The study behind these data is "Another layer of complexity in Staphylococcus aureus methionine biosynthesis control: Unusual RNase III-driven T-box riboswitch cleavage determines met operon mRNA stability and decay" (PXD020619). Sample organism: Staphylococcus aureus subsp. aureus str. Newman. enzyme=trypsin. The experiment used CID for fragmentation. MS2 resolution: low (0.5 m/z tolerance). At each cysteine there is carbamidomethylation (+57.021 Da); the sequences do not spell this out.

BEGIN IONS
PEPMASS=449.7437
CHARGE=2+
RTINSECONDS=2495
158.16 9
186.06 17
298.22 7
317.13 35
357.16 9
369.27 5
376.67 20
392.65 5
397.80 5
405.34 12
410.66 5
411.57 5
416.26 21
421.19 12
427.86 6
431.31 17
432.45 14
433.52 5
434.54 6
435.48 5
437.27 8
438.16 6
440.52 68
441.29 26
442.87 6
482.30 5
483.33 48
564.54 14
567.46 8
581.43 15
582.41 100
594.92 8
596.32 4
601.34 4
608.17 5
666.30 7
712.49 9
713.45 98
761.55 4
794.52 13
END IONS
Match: NAMVNAIR[Label:13C(6)15N(4)]
Chance of being right: 0.99
PTMs: a heavy SILAC label on R8; Elemental formula: C30[13C]6H65N9[15N]4O11S; Calculated monoisotopic mass: 897.4730 Da; Precursor mass error: -0.2 ppm; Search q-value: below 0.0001; Source protein: Peptidase T (pepT, A6QF52); Position in protein: 230-237; Organism: Staphylococcus aureus; Order not fixed by the main ion series: N1-A2, I7-R8
Annotated peaks: 298.22 [y2], 369.27 [y3], 483.33 [y4], 582.41 [y5], 713.45 [y6], 357.16 [y6^2+], 186.06 [b2], 317.13 [b3], 416.26 [b4], 601.34 [b6], 158.16 [a2], 440.52 [precursor-H2O^2+]